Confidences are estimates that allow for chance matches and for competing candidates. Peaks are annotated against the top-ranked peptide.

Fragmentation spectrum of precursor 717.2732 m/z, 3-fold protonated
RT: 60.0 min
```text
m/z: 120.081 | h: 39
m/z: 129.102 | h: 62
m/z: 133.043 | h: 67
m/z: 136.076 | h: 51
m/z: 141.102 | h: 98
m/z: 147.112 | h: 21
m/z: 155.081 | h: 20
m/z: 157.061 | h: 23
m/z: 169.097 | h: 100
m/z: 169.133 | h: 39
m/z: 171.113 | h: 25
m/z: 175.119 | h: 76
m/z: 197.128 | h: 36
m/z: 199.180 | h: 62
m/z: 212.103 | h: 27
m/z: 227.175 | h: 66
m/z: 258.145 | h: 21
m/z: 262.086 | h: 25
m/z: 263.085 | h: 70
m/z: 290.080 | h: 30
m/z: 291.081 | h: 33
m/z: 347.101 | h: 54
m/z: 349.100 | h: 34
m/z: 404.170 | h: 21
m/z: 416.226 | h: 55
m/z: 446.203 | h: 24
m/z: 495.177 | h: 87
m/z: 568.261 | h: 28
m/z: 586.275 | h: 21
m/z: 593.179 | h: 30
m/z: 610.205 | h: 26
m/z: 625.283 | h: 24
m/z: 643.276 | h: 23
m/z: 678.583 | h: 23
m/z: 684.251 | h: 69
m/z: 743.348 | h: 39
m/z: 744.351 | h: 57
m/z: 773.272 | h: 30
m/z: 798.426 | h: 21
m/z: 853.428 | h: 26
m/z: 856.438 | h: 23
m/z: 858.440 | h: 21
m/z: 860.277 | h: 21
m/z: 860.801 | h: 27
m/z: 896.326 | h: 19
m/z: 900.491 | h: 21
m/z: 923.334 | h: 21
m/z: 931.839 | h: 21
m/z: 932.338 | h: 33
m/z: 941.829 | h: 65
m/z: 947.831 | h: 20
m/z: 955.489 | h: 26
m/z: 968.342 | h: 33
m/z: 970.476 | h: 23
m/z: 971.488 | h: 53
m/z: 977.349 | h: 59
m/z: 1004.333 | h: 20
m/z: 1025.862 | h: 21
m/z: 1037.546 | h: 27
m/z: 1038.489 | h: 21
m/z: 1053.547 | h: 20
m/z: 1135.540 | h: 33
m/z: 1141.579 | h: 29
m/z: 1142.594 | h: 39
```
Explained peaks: Imm-C(cam) 133.043 | Imm-Y 136.076 | a2 169.133 | y1 175.119 | b2 197.128 | internal PAYN 446.203 | y3 495.177 | y4-NH3 593.179 | y4 610.205 | y16+++ 684.251 | y5 773.272 | y14++ 941.829 | y15-H2O++ 968.342 | y15++ 977.349 | y7 1004.333 | y16++ 1025.862
Matches: {"VPAYNSAYIEC(cam)AYDC(cam)C(cam)R with a calcium ion in place of two protons (+37.947 Da) (unlocalised)": "high, 90%"}
From protein: Mucin-2 (Fcgbpl1, E9PVG8) | Taxon: Mus musculus | Measured neutral mass: 2148.798 Da

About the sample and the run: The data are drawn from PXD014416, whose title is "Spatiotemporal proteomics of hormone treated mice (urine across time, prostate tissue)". The sample under study is from Mus musculus. Conditions of this sample: material: prostate; treatment: untreated; time: 8 weeks. Cleaved with trypsin. MS instrument: Q Exactive | fragmentation: HCD.